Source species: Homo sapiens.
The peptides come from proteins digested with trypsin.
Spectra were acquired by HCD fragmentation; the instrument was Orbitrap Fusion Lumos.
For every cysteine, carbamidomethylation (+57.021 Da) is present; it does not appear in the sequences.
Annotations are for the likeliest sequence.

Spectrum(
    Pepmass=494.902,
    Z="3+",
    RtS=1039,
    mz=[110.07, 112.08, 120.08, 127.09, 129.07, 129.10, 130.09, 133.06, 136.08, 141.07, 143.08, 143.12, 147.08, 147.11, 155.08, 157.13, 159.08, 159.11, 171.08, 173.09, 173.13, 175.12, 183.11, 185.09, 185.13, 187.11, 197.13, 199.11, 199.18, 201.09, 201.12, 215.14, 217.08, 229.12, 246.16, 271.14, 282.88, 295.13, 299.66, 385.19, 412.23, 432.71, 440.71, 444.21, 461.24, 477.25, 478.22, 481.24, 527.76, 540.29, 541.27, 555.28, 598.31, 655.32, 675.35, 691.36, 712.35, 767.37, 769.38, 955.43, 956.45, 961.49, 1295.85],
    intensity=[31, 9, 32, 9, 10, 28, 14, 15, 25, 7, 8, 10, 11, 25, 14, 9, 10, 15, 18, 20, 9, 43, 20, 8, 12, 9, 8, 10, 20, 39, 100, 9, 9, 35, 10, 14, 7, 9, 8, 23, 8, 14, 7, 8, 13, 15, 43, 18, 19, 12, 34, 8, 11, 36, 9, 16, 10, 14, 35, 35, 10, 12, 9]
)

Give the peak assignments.
175.12 [y1+], 246.16 [y2+], 461.24 [y4+], 598.31 [y5+], 299.66 [y5++], 712.35 [y7+], 769.38 [y8+], 385.19 [y8++], 955.43 [y10+], 478.22 [y10++], 527.76 [y11++], 229.12 [b2+], 440.71 [y9-H2O++], 675.35 [y14-H2O++], 201.12 [a2+], 157.13 [internal-LA-CO], 173.09 [internal-AE-CO], 185.13 [internal-LA], 201.09 [internal-AE], 110.07 [immonium H]

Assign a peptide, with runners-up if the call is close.
DLAEVGEGGGHSQAR
Certainty: 99%

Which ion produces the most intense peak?
mz=201.12; ion=a2+; description=the first 2 residues (DL), charge 1+, minus CO

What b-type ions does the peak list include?
b2.